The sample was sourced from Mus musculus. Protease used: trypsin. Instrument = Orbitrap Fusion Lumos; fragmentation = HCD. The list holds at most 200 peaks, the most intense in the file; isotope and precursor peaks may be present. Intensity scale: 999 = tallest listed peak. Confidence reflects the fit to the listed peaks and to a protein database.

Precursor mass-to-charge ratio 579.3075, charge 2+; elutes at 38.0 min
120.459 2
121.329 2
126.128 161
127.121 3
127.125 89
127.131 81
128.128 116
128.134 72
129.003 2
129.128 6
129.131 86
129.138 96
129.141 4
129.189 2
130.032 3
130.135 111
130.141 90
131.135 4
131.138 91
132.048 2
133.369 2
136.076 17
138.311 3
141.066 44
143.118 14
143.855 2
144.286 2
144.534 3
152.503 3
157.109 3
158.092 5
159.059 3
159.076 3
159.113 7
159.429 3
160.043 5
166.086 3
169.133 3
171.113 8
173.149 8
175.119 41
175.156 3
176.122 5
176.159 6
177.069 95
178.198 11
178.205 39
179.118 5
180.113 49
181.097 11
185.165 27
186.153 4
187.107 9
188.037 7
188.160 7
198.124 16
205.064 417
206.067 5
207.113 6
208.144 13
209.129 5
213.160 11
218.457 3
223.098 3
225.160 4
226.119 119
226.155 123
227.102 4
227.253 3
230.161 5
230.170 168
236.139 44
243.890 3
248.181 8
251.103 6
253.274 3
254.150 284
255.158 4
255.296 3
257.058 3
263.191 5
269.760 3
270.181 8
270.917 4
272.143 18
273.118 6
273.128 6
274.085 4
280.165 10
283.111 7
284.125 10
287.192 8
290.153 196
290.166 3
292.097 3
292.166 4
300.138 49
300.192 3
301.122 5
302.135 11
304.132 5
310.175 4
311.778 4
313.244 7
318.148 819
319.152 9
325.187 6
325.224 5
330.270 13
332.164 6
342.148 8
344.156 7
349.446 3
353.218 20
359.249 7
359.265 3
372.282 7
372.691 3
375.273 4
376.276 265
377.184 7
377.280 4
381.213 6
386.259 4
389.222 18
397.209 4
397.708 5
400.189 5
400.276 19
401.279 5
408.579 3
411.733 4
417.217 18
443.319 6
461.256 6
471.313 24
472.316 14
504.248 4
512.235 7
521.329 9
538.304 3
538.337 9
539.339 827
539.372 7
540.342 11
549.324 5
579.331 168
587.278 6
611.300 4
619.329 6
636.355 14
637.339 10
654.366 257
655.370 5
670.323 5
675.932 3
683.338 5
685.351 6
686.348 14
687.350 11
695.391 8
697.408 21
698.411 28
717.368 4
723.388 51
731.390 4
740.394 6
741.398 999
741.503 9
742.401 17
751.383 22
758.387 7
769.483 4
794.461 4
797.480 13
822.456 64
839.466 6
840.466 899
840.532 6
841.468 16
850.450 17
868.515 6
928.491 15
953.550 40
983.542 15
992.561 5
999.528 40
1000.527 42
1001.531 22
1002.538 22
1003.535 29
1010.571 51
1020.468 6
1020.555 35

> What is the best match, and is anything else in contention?
M[+15.9949]GIVSDYK[+229.1629]
Probability correct: 0.99

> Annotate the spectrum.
{"126.128": "reporter ion", "127.121": "reporter ion", "127.125": "reporter ion", "127.131": "reporter ion", "128.128": "reporter ion", "128.134": "reporter ion", "129.128": "reporter ion", "129.131": "reporter ion", "129.138": "reporter ion", "129.141": "reporter ion", "130.135": "reporter ion", "130.141": "reporter ion", "131.135": "reporter ion", "131.138": "reporter ion", "136.076": "immonium Y", "141.066": "b2-64", "143.118": "int. GI-28", "159.113": "int. VS-28", "171.113": "int. GI", "177.069": "a2", "185.165": "int. IV-28", "187.107": "int. VS", "205.064": "b2", "206.067": "b2 isotope", "213.160": "int. IV", "230.170": "intact tag", "254.150": "b3-64", "270.181": "int. GIV", "284.125": "int. VSD-18", "290.153": "a3", "300.138": "b3-18", "300.192": "int. IVS", "302.135": "int. VSD", "318.148": "b3", "319.152": "b3 isotope", "353.218": "b4-64", "359.249": "y1-17", "376.276": "y1", "377.280": "y1 isotope", "389.222": "a4", "411.733": "y5-18^2", "417.217": "b4", "504.248": "b5", "521.329": "y2-18", "539.339": "y2", "540.342": "y2 isotope", "636.355": "y3-18", "637.339": "y3-17", "654.366": "y3", "655.370": "y3 isotope", "723.388": "y4-18", "741.398": "y4", "742.401": "y4 isotope", "822.456": "y5-18", "840.466": "y5", "841.468": "y5 isotope", "953.550": "y6", "992.561": "y7-18", "1010.571": "y7"}

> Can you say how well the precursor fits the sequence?
By calculation the m/z is 579.3073, which means an error of +0.3 ppm.